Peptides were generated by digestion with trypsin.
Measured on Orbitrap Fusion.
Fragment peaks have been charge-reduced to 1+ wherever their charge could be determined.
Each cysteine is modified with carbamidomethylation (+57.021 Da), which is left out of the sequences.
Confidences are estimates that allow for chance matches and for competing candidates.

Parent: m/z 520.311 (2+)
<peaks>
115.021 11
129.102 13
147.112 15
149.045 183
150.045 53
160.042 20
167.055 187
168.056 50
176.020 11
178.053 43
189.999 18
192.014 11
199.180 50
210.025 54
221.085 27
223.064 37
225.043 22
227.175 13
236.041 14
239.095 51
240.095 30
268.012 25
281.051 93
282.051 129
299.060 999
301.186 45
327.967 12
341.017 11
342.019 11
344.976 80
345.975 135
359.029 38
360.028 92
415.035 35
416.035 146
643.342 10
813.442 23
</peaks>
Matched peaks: 199.180 -> a(2), 301.186 -> y(3), 813.442 -> y(8), 147.112 -> y(1), 227.175 -> b(2), 129.102 -> y(1)-H2O, 643.342 -> y(6)
Possible peptides:
#1 IIAVDINPGK (90%)
Modifications: none | Calculated monoisotopic mass: 1038.6073 Da | Explained intensity: 6% | Bonds covered: 4 of 9 | Neutral mass: 1038.607 Da | Order not fixed by the main ion series: A3-V4, D5-N7, P8-G9